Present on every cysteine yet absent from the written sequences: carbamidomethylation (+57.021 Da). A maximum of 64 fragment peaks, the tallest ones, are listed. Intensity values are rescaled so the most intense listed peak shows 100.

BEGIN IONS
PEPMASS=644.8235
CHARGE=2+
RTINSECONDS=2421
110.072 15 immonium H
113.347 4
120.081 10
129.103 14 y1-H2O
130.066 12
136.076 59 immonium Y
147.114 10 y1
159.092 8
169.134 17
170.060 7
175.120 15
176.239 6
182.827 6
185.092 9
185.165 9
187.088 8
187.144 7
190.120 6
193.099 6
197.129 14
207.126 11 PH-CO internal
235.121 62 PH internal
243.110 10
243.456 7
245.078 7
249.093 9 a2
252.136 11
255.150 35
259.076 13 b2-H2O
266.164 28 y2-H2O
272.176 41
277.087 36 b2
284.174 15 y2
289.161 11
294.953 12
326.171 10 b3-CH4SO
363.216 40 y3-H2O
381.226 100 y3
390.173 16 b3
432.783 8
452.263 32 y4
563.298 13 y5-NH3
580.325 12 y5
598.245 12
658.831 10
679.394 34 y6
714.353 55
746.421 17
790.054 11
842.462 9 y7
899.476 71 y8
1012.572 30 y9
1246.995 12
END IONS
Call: M[Oxidation]ELGYVQAPHK [near certain, 99%]
Precursor error: +3.3 ppm
Share of listed intensity explained: 61%
Backbone bonds with an ion: 9 of 10
Observed mass: 1287.632 Da

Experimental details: The sample was prepared from Homo sapiens. Fragmentation | HCD.